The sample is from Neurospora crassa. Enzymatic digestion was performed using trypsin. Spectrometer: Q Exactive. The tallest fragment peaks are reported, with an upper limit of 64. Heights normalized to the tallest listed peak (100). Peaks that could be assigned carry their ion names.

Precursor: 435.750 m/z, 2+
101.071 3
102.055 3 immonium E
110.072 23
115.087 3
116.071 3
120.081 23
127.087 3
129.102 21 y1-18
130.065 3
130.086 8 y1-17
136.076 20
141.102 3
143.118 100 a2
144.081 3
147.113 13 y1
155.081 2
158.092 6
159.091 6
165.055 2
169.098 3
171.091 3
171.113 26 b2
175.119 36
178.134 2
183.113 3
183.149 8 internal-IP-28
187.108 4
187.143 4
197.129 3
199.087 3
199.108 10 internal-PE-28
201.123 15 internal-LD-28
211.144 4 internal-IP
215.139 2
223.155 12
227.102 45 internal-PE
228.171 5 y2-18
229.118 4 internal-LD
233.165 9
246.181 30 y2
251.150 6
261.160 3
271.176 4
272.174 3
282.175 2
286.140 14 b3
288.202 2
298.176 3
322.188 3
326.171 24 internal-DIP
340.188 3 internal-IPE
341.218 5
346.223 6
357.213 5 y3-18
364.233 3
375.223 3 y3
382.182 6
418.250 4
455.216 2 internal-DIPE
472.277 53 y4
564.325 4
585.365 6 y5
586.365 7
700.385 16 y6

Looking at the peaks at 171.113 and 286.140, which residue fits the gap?
Here the gap is 115.027, a match for aspartate (D) with its residue mass of 115.027.

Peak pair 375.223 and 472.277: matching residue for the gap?
Delta = 97.054; match: proline (P) (residue mass 97.053).

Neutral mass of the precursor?
869.485 Da, i.e. (m/z − 1.00728) × 2.

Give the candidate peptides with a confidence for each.
GLDIPEVK
Confidence: firm

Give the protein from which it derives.
ATP-dependent RNA helicase dbp-8 (dbp-8, Q7RYZ7), residues 513 to 520; number of other genes with the same peptide: 1.

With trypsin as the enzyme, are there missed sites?
No missed cleavages.

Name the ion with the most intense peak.
m/z 143.118 corresponds to a2, i.e. the first 2 residues (GL), charge 1+, minus CO.